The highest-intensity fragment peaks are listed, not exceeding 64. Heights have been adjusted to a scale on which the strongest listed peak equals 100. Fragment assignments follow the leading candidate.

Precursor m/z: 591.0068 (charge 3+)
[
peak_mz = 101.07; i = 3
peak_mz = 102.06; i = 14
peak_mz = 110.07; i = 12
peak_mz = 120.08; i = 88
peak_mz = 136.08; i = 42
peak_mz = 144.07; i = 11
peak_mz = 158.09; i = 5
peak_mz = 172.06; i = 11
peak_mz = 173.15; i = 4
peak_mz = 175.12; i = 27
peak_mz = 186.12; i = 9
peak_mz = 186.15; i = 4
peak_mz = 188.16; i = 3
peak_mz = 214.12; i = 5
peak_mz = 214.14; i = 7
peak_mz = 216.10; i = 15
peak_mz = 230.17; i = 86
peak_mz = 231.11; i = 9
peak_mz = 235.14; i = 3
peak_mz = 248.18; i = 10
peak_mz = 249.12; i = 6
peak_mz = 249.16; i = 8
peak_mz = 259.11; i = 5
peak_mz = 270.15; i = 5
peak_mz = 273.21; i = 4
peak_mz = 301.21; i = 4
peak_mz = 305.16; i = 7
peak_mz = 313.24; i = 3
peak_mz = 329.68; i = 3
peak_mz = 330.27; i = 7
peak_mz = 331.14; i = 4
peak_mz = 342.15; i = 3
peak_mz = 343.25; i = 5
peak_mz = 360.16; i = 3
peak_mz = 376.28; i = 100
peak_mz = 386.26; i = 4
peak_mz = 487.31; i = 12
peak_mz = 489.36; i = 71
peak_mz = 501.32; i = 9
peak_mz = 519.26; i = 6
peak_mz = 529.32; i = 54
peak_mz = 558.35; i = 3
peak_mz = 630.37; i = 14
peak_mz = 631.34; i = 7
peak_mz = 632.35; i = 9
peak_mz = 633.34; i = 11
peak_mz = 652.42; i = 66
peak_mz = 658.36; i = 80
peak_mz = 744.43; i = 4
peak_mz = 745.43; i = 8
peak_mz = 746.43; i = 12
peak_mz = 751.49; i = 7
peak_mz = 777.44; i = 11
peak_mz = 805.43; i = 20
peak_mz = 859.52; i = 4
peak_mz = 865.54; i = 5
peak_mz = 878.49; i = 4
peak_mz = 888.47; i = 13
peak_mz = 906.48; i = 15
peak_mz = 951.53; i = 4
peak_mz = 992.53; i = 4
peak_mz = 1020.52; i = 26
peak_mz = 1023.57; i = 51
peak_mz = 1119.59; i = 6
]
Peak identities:
102.06 → immonium E
120.08 → immonium F
136.08 → immonium Y
186.12 → internal NV-28
214.12 → internal NV
216.10 → internal TN
230.17 → cleaved tag
231.11 → internal FT-18
249.12 → internal FT
273.21 → a1
301.21 → b1
329.68 → b3^2
376.28 → y1
489.36 → y2
501.32 → a2
529.32 → b2
630.37 → a3
652.42 → y3
658.36 → b3
751.49 → y4
777.44 → a4
805.43 → b4
865.54 → y5
878.49 → a5
888.47 → b5-18
906.48 → b5
992.53 → a6
1020.52 → b6
1119.59 → b7
Call: (tmt)-AK(succ)EFTNVYIK(tmt)
Match confidence: strong
Modifications: a TMT 6/10/11-plex tag on the N-terminus, succinylation on K2 and a TMT 6/10/11-plex tag on K10
Precursor error: +0.9 ppm
Share of listed intensity explained: 73%
Bonds covered: 9 of 9
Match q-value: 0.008

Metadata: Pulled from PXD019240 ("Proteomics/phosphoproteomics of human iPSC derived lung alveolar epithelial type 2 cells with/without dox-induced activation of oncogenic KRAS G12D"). Origin (species): Homo sapiens. Experimental condition: strain: iPSC line with NKX2-1 GFP and SFTPC tdTomato reporters; material: iPSC-derived alveolar epithelial type 2 cells; genotype: doxycycline-inducible KRAS G12D in AAVS1; extract: whole proteome; tmt mix: doxycycline vs vehicle. Proteins were subjected to digestion with trypsin. Instrument: Q Exactive HF-X. Fragment m/z values are singly charged equivalents where a charge could be assigned, and as recorded otherwise.